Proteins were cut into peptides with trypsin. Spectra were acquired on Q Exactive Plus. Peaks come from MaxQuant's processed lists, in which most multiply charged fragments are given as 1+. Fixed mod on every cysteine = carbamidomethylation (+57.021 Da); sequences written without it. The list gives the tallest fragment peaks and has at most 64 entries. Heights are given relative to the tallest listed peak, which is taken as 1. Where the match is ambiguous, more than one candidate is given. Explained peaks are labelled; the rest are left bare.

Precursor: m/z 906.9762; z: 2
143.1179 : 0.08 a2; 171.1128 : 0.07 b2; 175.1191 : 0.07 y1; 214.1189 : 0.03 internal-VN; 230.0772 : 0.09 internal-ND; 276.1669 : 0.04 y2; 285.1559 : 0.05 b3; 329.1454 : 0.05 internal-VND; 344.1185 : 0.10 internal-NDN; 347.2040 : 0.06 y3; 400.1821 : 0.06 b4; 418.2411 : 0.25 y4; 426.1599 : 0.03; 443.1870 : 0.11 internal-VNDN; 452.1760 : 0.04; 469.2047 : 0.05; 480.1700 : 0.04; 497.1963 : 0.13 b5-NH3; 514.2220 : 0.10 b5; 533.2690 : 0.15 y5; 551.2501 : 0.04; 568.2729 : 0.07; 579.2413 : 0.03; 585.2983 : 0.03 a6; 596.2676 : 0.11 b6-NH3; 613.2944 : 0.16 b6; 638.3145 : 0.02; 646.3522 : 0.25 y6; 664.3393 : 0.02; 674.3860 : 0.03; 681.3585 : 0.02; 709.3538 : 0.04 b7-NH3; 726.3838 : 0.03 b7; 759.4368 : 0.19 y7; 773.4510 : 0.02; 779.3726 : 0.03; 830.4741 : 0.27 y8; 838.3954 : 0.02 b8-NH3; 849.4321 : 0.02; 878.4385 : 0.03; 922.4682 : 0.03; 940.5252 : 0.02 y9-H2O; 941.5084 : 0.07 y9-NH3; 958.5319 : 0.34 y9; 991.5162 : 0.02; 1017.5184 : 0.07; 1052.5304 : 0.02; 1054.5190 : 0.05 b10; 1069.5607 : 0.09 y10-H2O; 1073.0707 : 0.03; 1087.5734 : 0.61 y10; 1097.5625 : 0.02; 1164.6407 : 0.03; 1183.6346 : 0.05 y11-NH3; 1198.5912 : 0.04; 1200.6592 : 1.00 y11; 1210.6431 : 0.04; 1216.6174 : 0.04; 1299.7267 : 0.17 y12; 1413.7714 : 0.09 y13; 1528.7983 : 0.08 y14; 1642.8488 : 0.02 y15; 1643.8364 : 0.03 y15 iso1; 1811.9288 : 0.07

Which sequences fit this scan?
{"AVNDNVLEQAILDAATR": "very high, 99%"}

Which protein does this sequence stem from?
DUF2891 domain-containing protein (HWQ14_16250, A0A7H8UI04), residues 181 to 197.

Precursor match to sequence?
m/z calculated: 906.9761. Resulting error: +0.1 ppm.

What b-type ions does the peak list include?
b2, b3, b4, b5, b6, b7 and b10.

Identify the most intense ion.
The peak at m/z 1200.6592 belongs to y11, i.e. the last 11 residues (LEQAILDAATR), charge 1+.